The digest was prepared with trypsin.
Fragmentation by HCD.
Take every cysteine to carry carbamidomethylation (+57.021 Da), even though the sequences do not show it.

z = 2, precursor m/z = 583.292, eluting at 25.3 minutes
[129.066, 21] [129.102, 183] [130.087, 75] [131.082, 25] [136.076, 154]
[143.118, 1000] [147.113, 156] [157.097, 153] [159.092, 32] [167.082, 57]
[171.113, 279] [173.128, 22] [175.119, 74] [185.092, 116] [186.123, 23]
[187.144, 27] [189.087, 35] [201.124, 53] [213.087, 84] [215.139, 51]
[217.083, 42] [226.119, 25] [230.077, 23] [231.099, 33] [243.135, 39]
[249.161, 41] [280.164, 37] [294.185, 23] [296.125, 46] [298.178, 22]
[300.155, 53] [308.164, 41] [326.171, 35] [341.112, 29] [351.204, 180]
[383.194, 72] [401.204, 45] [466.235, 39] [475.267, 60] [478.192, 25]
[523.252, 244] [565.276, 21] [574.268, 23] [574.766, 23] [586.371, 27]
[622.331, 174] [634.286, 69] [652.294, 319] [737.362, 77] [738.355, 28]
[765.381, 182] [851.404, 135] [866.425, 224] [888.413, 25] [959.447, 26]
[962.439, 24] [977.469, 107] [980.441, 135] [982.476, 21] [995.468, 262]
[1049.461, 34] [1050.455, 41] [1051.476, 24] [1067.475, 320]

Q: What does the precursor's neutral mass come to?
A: It comes to 1164.569 Da, via (m/z − 1.00728) × 2.

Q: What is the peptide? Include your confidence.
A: GIETIEGDGFK
Confidence: 99%
Also possible: none

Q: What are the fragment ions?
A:
143.118: a2
652.294: y6
171.113: b2
995.468: y9
523.252: y5
866.425: y8
129.102: y1-H2O
765.381: y7
351.204: y3
147.113: y1
977.469: y9-H2O
213.087: int(ET-H2O)
130.087: y1-NH3
383.194: y7++
634.286: y6-H2O
300.155: b3
215.139: int(TI)
401.204: b4
243.135: int(IE)
466.235: y4
231.099: int(ET)
187.144: int(TI-CO)
230.077: int(GDG)
294.185: y2